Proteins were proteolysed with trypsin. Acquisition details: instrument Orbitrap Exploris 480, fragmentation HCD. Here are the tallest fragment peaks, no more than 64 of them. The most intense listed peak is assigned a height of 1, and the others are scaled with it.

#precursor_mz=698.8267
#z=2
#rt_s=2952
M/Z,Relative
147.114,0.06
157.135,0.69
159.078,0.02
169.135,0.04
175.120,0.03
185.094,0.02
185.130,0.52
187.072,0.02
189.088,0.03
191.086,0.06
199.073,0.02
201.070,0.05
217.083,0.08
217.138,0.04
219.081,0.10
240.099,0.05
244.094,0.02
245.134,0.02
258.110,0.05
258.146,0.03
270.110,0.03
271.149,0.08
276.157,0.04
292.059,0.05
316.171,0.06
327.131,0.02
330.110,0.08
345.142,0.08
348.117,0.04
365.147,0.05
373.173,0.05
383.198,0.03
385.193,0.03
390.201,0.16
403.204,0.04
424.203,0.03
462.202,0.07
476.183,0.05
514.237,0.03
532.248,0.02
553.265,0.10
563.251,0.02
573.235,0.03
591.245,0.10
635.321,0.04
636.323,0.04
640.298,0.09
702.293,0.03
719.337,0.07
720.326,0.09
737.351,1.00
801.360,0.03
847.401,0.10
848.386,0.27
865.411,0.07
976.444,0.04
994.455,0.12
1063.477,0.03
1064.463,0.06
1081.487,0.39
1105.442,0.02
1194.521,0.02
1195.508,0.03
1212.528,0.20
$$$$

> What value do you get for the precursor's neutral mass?
1395.639 Da; that is (m/z − 1.00728) times 2.

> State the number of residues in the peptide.
Number of residues: 12.

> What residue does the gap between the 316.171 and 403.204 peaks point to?
The peaks are 87.033 apart, matching serine (S) with residue mass 87.032.

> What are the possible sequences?
ALMSEQPSYNEK
Estimated probability: 99%

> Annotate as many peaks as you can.
y1 147.114
a2 157.135
int PS 185.094
b2 185.130
int SE-CO 189.088
int MS-CO 191.086
int SE-H2O 199.073
int MS-H2O 201.070
int SE 217.083
int LM-CO 217.138
int MS 219.081
int EQ-H2O 240.099
int NE 244.094
int LM 245.134
int EQ 258.110
y2-H2O 258.146
y2 276.157
b3 316.171
int SEQ-H2O 327.131
int SEQ 345.142
int SYN 365.147
y3-NH3 373.173
b4-H2O 385.193
y3 390.201
b4 403.204
y7-H2O²⁺ 424.203
int PSYN 462.202
int MSEQ 476.183
b5-H2O 514.237
b5 532.248
y4 553.265
int PSYNE 591.245
y5 640.298
y6-H2O 719.337
y6-NH3 720.326
y6 737.351
y7-H2O 847.401
y7-NH3 848.386
y7 865.411
y8-H2O 976.444
y8 994.455
y9-H2O 1063.477
y9-NH3 1064.463
y9 1081.487
y10-H2O 1194.521
y10-NH3 1195.508
y10 1212.528

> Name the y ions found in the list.
y1, y2, y3, y4, y5, y6, y7, y8, y9 and y10.

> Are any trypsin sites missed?
Zero missed sites.

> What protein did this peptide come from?
Egg-specific protein (693022, Q17219), residues 336 to 347.